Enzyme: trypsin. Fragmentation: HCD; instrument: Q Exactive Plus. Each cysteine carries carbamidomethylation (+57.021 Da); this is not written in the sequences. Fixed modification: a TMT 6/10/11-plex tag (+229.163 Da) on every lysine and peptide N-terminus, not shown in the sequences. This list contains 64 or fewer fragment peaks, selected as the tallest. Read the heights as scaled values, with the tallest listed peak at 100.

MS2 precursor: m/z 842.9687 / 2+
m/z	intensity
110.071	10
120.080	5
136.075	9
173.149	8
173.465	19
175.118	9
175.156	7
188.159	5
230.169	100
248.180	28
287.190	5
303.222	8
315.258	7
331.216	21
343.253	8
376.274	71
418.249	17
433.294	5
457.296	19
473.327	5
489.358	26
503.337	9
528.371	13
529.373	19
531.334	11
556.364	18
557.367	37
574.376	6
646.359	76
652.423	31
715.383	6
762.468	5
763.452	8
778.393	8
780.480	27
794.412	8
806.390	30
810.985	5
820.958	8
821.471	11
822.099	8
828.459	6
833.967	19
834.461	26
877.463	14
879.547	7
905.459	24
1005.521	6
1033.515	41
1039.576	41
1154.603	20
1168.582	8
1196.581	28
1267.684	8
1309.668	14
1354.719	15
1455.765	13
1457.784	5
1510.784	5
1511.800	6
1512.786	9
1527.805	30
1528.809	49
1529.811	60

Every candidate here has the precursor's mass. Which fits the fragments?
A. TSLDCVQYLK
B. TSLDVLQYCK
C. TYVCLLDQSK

A fits best. Series b and y, matched ions: 18 for A, 10 for B and 4 for C.

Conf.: near certain
Identified fragments:
136.08	immonium Y
230.17	whole tag
303.22	a1
331.22	b1
376.27	y1
418.25	b2
489.36	y2
503.34	a3
531.33	b3
646.36	b4
652.42	y3
762.47	y4-18
763.45	y4-17
778.39	a5
780.48	y4
806.39	b5
833.97	precursor-18^2
834.46	precursor-17^2
877.46	a6
879.55	y5
905.46	b6
1005.52	a7
1033.52	b7
1039.58	y6
1154.60	y7
1168.58	a8
1196.58	b8
1267.68	y8
1309.67	b9
1354.72	y9